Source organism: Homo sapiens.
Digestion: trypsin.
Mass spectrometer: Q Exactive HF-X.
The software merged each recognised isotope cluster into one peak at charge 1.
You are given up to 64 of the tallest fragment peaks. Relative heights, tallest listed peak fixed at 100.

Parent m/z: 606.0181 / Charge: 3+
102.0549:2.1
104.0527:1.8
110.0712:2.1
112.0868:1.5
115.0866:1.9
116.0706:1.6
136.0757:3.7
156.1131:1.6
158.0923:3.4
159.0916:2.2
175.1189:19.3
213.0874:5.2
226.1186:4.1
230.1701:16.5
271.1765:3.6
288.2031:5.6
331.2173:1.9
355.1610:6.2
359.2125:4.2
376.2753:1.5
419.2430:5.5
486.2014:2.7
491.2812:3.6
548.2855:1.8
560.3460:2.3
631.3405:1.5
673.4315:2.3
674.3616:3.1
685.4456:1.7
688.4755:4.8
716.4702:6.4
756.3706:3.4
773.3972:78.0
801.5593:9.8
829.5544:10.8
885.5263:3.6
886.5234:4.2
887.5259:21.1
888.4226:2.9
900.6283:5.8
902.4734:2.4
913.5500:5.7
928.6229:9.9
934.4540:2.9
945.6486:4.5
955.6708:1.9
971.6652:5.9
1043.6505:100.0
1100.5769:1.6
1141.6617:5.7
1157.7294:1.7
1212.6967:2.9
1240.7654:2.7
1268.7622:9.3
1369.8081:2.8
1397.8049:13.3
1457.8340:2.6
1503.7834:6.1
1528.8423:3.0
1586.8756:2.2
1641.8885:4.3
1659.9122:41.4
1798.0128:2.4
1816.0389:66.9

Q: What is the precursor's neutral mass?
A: 1815.032 Da, the result of (m/z minus 1.00728) times 3.

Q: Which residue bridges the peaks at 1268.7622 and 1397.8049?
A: gap=129.0427; residue=glutamate (E); residue mass=129.0426

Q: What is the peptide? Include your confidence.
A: (tmt)-EK(tmt)LVDPQEMLR 99%

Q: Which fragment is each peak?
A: [(102.0549, "Imm-E"), (104.0527, "Imm-M"), (112.0868, "Imm-R-NH3"), (158.0923, "y1-NH3"), (175.1189, "y1"), (213.0874, "DP internal"), (226.1186, "PQ internal"), (230.1701, "cleaved tag"), (271.1765, "y2-NH3"), (288.2031, "y2"), (331.2173, "a1"), (355.1610, "PQE internal"), (359.2125, "b1"), (419.2430, "y3"), (486.2014, "PQEM internal"), (548.2855, "y4"), (685.4456, "K(tmt)LVD internal"), (688.4755, "a2"), (716.4702, "b2"), (756.3706, "y6-NH3"), (773.3972, "y6"), (801.5593, "a3"), (829.5544, "b3"), (888.4226, "y7"), (900.6283, "a4"), (928.6229, "b4"), (1043.6505, "b5"), (1100.5769, "y9"), (1240.7654, "a7"), (1268.7622, "b7"), (1369.8081, "a8"), (1397.8049, "b8"), (1457.8340, "y10"), (1528.8423, "b9"), (1816.0389, "parent")]